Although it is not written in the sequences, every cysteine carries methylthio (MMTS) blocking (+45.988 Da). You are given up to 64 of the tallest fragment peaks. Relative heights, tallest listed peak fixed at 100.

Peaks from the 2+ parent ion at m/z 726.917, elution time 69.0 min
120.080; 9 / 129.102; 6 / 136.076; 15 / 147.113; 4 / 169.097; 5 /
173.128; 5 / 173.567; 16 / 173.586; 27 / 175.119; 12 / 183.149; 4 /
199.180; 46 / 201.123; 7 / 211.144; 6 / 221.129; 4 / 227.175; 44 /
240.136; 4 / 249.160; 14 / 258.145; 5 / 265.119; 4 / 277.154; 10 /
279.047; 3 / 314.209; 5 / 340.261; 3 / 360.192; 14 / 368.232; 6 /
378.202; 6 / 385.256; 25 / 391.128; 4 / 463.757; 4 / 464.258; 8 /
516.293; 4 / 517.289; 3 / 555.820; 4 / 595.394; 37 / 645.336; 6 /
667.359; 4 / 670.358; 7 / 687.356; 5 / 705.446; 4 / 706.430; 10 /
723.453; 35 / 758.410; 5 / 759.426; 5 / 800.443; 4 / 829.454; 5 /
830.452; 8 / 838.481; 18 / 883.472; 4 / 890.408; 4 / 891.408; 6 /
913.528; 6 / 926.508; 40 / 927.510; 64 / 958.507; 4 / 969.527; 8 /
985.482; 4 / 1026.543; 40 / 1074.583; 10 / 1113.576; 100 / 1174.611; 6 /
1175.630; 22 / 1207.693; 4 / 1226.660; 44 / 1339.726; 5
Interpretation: LLISGMDQPLPLR, very strong
Modified residues: none | Chemical formula: C65H113N17O18S | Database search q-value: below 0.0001 | Protein: Stimulator of interferon genes protein (Sting1, Q3TBT3) | Protein positions: 362-374 | Species: Mus musculus | Order taken from the database: P9-L10, P11-L12
Fragment matches:
120.080; 9 "unassigned" / 129.102; 6 "unassigned" / 136.076; 15 "unassigned" / 147.113; 4 "unassigned" / 169.097; 5 "unassigned" /
173.128; 5 "int. IS-CO" / 173.567; 16 "unassigned" / 173.586; 27 "unassigned" / 175.119; 12 "y1" / 183.149; 4 "int. PL-CO" /
199.180; 46 "a2" / 201.123; 7 "int. IS" / 211.144; 6 "int. PL" / 221.129; 4 "unassigned" / 227.175; 44 "b2" /
240.136; 4 "int. ISG-H2O" / 249.160; 14 "unassigned" / 258.145; 5 "int. ISG" / 265.119; 4 "unassigned" / 277.154; 10 "unassigned" /
279.047; 3 "unassigned" / 314.209; 5 "int. LIS" / 340.261; 3 "b3" / 360.192; 14 "unassigned" / 368.232; 6 "y3-NH3" /
378.202; 6 "unassigned" / 385.256; 25 "y3" / 391.128; 4 "int. SGMD" / 463.757; 4 "unassigned" / 464.258; 8 "unassigned" /
516.293; 4 "unassigned" / 517.289; 3 "unassigned" / 555.820; 4 "unassigned" / 595.394; 37 "y5" / 645.336; 6 "unassigned" /
667.359; 4 "unassigned" / 670.358; 7 "unassigned" / 687.356; 5 "unassigned" / 705.446; 4 "unassigned" / 706.430; 10 "y6-NH3" /
723.453; 35 "y6" / 758.410; 5 "unassigned" / 759.426; 5 "unassigned" / 800.443; 4 "unassigned" / 829.454; 5 "unassigned" /
830.452; 8 "unassigned" / 838.481; 18 "y7" / 883.472; 4 "unassigned" / 890.408; 4 "unassigned" / 891.408; 6 "unassigned" /
913.528; 6 "unassigned" / 926.508; 40 "unassigned" / 927.510; 64 "unassigned" / 958.507; 4 "unassigned" / 969.527; 8 "y8" /
985.482; 4 "unassigned" / 1026.543; 40 "y9" / 1074.583; 10 "unassigned" / 1113.576; 100 "y10" / 1174.611; 6 "unassigned" /
1175.630; 22 "unassigned" / 1207.693; 4 "unassigned" / 1226.660; 44 "y11" / 1339.726; 5 "unassigned"
Likely also present: IYTFPALEGGLNR, charge 2, m/z 725.89; its peaks: 277.154: b2; 378.202: b3; 516.293: y5; 645.336: y6; 829.454: y8; 926.508: y9

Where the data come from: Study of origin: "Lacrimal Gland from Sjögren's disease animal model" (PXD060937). The sample was obtained from Mus musculus. Recorded for this sample: material: lacrimal gland; strain: NOR/LtJ (NOD-derived); health: Sjögren's disease model (dry eye); time: 38 weeks of age; extract: urea lysate, S-Trap tryptic digest. Enzyme: trypsin. Instrument: Orbitrap Fusion ETD (fragmentation by HCD).